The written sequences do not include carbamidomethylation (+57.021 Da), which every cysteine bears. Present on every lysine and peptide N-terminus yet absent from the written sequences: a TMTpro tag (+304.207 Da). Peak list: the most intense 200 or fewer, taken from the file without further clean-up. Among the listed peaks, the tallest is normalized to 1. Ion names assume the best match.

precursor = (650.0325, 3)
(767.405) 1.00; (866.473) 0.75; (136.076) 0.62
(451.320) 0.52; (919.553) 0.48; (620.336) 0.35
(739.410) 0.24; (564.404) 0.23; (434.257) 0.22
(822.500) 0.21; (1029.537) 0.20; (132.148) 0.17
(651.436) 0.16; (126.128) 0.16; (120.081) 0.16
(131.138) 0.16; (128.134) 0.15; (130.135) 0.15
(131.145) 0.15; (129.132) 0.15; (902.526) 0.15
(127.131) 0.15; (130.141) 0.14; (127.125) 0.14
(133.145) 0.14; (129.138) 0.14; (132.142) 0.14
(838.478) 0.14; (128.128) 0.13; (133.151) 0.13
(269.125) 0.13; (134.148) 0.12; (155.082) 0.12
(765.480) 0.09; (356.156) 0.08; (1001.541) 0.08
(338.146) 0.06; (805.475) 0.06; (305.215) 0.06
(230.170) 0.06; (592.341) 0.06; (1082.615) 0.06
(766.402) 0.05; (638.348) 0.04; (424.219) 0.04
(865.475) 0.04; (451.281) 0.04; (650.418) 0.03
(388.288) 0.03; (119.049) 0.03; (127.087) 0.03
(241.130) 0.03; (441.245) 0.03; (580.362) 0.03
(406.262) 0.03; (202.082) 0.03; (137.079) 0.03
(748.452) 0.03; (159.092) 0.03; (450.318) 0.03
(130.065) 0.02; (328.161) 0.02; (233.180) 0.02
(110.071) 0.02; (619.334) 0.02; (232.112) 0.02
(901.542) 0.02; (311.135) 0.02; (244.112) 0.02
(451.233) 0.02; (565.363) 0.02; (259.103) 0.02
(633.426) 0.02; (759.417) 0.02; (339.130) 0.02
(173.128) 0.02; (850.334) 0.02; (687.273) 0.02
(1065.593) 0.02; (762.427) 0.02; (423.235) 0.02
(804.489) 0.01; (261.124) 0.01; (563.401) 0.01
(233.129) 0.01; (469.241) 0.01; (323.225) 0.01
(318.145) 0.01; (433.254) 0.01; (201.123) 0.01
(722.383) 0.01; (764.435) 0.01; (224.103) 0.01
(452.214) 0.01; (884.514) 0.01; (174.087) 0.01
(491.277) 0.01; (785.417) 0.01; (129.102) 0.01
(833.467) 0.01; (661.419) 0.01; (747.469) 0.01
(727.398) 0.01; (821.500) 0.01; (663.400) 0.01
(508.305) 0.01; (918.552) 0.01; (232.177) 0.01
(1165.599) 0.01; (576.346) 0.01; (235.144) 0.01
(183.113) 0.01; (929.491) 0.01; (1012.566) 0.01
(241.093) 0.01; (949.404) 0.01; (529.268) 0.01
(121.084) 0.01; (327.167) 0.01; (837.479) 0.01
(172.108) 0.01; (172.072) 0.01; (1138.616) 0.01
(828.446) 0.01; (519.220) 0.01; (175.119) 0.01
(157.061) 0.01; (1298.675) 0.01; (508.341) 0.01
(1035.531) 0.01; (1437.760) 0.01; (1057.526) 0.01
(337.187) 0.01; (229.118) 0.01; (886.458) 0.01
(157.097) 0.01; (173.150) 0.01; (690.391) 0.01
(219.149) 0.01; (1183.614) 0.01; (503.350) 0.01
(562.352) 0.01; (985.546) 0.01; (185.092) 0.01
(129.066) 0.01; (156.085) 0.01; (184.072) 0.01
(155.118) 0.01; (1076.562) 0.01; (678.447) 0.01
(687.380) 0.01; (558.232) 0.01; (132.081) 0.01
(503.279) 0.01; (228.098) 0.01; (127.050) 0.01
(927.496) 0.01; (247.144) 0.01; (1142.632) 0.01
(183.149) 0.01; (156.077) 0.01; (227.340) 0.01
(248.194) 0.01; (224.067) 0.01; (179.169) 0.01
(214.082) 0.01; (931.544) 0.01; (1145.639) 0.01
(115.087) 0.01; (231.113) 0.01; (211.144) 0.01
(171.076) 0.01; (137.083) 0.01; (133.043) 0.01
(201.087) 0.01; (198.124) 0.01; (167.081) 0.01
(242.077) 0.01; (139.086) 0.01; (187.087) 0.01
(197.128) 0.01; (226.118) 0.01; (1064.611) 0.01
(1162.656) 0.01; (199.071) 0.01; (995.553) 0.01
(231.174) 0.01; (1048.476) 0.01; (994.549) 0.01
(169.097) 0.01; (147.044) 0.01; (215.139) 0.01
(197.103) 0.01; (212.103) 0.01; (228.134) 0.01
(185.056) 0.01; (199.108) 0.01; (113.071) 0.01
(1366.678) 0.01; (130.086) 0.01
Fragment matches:
- 451.320: y1 +K
- 564.404: y2 +L
- 765.480: y4 +NS
- 822.500: y5 +G
- 919.553: y6 +P
- 1082.615: y7 +Y
- 434.257: b1 +E
- 620.336: b2 +W
- 767.405: b3 +F
- 866.473: b4 +V
- 1029.537: b5 +Y
- 1183.614: b7 +PG
- 633.426: y3-H2O
- 747.469: y4-H2O
- 748.452: y4-NH3
- 804.489: y5-H2O
- 805.475: y5-NH3
- 901.542: y6-H2O
- 902.526: y6-NH3
- 1064.611: y7-H2O
- 1065.593: y7-NH3
- 1165.599: b7-H2O
- 1366.678: b9-H2O
- 406.262: a1
- 592.341: a2
- 739.410: a3
- 838.478: a4
- 1001.541: a5
- 127.087: int. PG-CO
- 155.082: int. PG
- 172.072: int. GN
- 173.128: int. SL-CO
- 174.087: int. NS-CO
- 183.113: int. SL-H2O
- 184.072: int. NS-H2O
- 201.123: int. SL
- 202.082: int. NS
- 219.149: int. FV-CO
- 233.129: int. YP-CO
- 241.093: int. GNS-H2O
- 247.144: int. FV
- 259.103: int. GNS
- 261.124: int. YP
- 269.125: int. PGN
- 318.145: int. YPG
- 356.156: int. PGNS
- 469.241: int. PGNSL
- 120.081: immonium F
- 136.076: immonium Y
- 159.092: immonium W
- 305.215: intact tag
- 126.128: reporter ion
- 127.125: reporter ion
- 127.131: reporter ion
- 128.128: reporter ion
- 128.134: reporter ion
- 129.132: reporter ion
- 129.138: reporter ion
- 130.135: reporter ion
- 130.141: reporter ion
- 131.138: reporter ion
- 131.145: reporter ion
- 132.142: reporter ion
- 132.148: reporter ion
- 133.145: reporter ion
- 133.151: reporter ion
- 134.148: reporter ion
- 121.084: immonium F 13C
- 137.079: immonium Y 13C
- 156.085: int. PG 13C
Ranked matches:
1. EWFVYPGNSLK: 99%
Modifications: only the fixed ones
Formula: C81[13C]14H140N16[15N]4O23
Monoisotopic mass: 1947.0751 Da
Explained intensity: 85%
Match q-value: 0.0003
Residues whose order the peaks leave open: N8-S9

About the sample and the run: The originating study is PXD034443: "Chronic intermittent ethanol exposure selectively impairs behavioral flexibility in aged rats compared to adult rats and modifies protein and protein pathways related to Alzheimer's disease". Species of origin: Rattus norvegicus. Experimental condition: material: hippocampus; time: young adult (8 weeks old at start); tmt mix: ethanol gavage and water gavage rats; fraction: 15. The digesting enzyme was trypsin. Measured on Q Exactive HF.